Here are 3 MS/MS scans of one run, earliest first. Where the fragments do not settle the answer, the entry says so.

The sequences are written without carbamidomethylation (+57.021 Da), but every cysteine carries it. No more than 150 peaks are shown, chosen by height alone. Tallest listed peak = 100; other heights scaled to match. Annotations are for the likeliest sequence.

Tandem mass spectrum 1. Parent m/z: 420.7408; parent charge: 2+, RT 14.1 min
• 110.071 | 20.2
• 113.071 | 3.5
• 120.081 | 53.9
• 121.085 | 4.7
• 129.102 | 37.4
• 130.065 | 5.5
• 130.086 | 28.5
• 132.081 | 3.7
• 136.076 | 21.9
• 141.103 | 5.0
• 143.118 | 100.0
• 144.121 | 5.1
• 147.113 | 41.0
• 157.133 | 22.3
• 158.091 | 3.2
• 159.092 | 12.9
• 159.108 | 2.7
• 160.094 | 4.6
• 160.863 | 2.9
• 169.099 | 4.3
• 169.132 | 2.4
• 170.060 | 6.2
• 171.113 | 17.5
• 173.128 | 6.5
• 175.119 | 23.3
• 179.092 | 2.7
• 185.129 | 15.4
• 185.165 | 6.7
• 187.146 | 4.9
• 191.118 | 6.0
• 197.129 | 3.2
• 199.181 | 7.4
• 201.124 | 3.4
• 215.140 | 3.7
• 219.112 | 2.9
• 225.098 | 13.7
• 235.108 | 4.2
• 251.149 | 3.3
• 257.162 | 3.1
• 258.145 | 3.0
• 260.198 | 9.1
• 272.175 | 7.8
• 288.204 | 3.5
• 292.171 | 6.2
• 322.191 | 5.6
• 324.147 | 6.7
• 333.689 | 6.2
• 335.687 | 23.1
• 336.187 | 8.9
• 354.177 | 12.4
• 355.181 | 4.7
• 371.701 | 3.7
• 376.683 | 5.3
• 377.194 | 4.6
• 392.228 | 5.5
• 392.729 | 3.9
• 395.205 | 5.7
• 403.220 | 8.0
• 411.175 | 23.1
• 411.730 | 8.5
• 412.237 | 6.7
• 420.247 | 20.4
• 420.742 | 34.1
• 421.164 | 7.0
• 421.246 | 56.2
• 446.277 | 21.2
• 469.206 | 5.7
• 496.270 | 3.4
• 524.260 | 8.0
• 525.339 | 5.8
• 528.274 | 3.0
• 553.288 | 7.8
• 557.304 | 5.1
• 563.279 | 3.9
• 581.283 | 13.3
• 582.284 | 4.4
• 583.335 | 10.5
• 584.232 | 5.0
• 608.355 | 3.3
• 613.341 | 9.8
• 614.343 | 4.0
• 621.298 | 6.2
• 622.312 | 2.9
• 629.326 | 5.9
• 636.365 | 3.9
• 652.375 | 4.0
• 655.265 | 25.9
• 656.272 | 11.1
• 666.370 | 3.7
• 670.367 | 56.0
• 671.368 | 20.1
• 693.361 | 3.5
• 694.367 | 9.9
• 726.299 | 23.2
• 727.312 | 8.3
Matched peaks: 147.11: y1+ | 260.20: y2+ | 446.28: y3+ | 583.34: y4+ | 292.17: y4++ | 670.37: y5+ | 335.69: y5++ | 392.23: y6++ | 171.11: b2+ | 258.15: b3+ | 395.21: b4+ | 581.28: b5+ | 694.37: b6+ | 129.10: y1-H2O+ | 130.09: y1-NH3+ | 377.19: b4-H2O+ | 143.12: a2+ | 553.29: a5+ | 666.37: a6+ | 420.74: prec++ | 173.13: internal LS-CO | 201.12: internal LS | 225.10: internal SH | 324.15: internal HW | 411.18: internal SHW | 524.26: internal LSHW | 110.07: immonium H | 159.09: immonium W | 144.12: a2+ iso1 | 336.19: y5++ iso1 | 392.73: y6++ iso1 | 582.28: b5+ iso1 | 671.37: y5+ iso1
Hits:
#1 GLSHWIK, probability 0.95
Precursor error: +2.0 ppm
Share of listed intensity explained: 52%
Backbone bonds with an ion: 6 of 6
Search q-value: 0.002

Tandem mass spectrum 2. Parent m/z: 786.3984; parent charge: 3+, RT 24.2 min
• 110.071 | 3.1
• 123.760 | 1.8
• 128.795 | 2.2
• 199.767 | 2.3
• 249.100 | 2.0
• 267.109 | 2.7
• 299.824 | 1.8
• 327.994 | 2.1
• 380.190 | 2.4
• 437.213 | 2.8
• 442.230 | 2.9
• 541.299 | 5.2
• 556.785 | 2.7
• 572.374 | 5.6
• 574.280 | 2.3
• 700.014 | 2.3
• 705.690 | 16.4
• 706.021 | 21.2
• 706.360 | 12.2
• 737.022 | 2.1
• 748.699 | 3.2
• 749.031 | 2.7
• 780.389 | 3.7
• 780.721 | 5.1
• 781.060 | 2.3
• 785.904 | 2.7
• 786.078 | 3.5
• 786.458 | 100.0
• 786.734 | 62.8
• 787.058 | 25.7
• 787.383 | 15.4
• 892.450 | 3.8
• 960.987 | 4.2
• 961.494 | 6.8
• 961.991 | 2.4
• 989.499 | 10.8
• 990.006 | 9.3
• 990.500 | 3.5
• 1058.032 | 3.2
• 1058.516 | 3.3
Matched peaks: 892.45: y16++ | 960.99: y17++ | 989.50: y18++ | 1058.03: y19++ | 705.69: y19+++ | 748.70: y20+++ | 380.19: b3+ | 437.21: b4+ | 574.28: b5+ | 556.79: b10++ | 541.30: y5-H2O+ | 442.23: b8-NH3++ | 780.39: prec-H2O+++ | 249.10: internal EH-H2O | 267.11: internal EH | 110.07: immonium H | 706.02: y19+++ iso1 | 706.36: y19+++ iso2 | 749.03: y20+++ iso1 | 780.72: prec-H2O+++ iso1 | 781.06: prec-H2O+++ iso2 | 961.49: y17++ iso1 | 961.99: y17++ iso2 | 990.01: y18++ iso1 | 990.50: y18++ iso2
Hits:
#1 IEHGHAVRPDLCAIDNSISPR, probability 0.90
Precursor error: +1.2 ppm
Share of listed intensity explained: 37%
Backbone bonds with an ion: 6 of 20
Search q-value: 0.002

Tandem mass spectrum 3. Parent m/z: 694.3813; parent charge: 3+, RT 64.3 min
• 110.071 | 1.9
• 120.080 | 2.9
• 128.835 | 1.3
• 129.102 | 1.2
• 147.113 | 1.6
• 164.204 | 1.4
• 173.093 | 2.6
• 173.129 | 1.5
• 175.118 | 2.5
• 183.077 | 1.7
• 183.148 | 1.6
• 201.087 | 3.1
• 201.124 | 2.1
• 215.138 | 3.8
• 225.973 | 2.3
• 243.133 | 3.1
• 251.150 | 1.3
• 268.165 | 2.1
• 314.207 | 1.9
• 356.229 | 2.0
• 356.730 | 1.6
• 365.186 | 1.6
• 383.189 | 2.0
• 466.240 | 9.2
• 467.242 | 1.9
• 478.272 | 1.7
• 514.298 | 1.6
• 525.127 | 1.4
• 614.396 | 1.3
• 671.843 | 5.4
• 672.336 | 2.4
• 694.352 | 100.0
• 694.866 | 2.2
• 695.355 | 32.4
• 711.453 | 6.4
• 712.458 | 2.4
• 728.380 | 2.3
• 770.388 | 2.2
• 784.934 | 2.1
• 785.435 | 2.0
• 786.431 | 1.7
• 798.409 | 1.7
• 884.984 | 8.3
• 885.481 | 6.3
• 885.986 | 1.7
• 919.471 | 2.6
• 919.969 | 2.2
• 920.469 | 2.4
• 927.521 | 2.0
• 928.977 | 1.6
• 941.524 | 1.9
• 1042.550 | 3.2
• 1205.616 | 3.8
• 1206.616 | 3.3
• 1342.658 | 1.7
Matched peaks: none
Hits: no reliable match

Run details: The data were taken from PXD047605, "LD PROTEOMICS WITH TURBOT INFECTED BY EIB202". The specimen is from Scophthalmus maximus. Sample conditions: material: liver lipid droplets; time: 48 hours post-injection; treatment: PBS injection (control). Proteolytic enzyme: trypsin. Instrument: Q Exactive HF (fragmentation by HCD).